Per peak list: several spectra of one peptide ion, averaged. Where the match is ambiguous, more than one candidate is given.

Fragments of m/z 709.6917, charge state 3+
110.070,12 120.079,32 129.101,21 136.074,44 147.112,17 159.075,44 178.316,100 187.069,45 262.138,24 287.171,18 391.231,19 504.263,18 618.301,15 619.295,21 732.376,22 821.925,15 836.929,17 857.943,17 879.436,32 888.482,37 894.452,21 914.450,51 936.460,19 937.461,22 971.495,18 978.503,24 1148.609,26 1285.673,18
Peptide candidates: {"DAIDAVEQHGIVFIDEIDK": 0.99}
PTMs: none
Theoretical neutral mass: 2126.0532 Da
Share of listed intensity explained: 53%
Bond coverage: 11 of 18
From protein: ATP-dependent protease ATPase subunit HslU (hslU, P0A6H5)
Residues: 242-260
Residues whose order the peaks leave open: D1-A2, D4-Q8, G10-I11, E16-I17
Peaks accounted for: y1 at 147.112, y2 at 262.138, y4 at 504.263, y5 at 619.295, y6 at 732.376, y7 at 879.436, y8 at 978.503, y10 at 1148.609, y11 at 1285.673, y16^2 at 914.450, b2 at 187.069, y1-H2O at 129.101, a2 at 159.075, Imm-H at 110.070, Imm-F at 120.079

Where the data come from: The sample analysed here came from Escherichia coli. Fragmentation: HCD.